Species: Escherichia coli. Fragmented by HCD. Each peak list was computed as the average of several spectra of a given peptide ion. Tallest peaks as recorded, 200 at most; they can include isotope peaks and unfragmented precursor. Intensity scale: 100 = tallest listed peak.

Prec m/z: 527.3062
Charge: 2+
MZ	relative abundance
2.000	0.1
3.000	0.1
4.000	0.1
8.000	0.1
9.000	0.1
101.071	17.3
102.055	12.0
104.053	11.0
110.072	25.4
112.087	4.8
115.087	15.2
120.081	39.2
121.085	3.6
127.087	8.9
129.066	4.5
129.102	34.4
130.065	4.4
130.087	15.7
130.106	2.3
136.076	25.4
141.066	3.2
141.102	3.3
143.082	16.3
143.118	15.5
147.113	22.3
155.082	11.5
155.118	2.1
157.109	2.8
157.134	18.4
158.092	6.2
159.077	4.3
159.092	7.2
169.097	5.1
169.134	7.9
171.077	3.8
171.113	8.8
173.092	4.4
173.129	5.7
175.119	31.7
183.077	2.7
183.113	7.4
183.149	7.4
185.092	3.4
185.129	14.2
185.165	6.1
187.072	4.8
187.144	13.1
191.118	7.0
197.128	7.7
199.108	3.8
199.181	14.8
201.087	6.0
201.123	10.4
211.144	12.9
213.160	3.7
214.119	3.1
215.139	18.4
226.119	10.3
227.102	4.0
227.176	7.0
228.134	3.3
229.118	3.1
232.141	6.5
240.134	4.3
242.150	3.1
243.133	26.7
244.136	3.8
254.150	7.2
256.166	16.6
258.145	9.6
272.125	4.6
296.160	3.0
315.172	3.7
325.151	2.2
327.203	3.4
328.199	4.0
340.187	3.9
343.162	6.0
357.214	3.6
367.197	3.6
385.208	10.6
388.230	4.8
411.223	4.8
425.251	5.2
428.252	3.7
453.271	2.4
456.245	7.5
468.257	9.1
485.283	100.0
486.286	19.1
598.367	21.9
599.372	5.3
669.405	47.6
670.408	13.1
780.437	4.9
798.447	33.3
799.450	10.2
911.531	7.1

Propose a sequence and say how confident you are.
AALEALPGVGR
Certainty: 99%

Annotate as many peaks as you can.
y1 = 175.119; y2 = 232.141; y4 = 388.230; y5 = 485.283; y6 = 598.367; y7 = 669.405; y8 = 798.447; y9 = 911.531; b2 = 143.082; b3 = 256.166; b4 = 385.208; b5 = 456.245; y1-H2O = 157.109; y1-NH3 = 158.092; y5-NH3 = 468.257; y8-H2O = 780.437; b4-H2O = 367.197; a2 = 115.087; a4 = 357.214; a5 = 428.252; internal GVG = 214.119; internal PGV = 254.150; internal EALP = 411.223; E immonium = 102.055; R-NH3 immonium = 112.087; y5 13C = 486.286; y6 13C = 599.372; y7 13C = 670.408; y8 13C = 799.450

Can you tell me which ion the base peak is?
The annotation at m/z 485.283 is y5, which stands for the last 5 residues (PGVGR), charge 1+.

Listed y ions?
y1, y2, y4, y5, y6, y7, y8 and y9.